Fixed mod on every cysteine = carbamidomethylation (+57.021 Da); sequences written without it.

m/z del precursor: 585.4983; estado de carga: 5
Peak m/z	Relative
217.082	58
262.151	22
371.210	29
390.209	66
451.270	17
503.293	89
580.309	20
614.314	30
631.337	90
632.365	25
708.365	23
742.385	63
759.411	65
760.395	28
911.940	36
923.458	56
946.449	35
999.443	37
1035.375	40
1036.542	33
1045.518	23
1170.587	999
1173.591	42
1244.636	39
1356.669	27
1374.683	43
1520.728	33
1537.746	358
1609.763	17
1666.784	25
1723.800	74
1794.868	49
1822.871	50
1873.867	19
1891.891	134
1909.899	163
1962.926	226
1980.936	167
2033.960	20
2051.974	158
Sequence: SATNHHGQIVQGNHQGGVSAALQQIQSR (99%)
Elemental formula: C120H195N45O41
Explained intensity: 43%
Bond coverage: 13 of 27
Neutral mass: 2922.455 Da
Stretches of unproven order: S1-I9, Q11-Q15, S27-R28
Peak annotations: y2 262.151 | y3 390.209 | y4 503.293 | y6-NH3 742.385 | y6 759.411 | b18²⁺ 911.940 | b9 946.449 | b10 1045.518 | y26-NH3²⁺ 1374.683 | b15 1609.763 | b16 1666.784 | b17 1723.800 | a18 1794.868 | b18 1822.871 | b19-H2O 1891.891 | b19 1909.899 | b20-H2O 1962.926 | b20 1980.936 | b21-H2O 2033.960 | b21 2051.974

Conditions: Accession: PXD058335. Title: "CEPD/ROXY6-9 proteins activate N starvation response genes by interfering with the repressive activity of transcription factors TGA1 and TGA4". This one is from Arabidopsis thaliana. Sample details: strain: Col-0; material: root; treatment: biotin 150 µM, 1 h; extract: streptavidin pull-down of biotinylated proteins. Protease used: trypsin. The instrument was Q Exactive HF. Note that fragments of known charge are reported as if singly charged.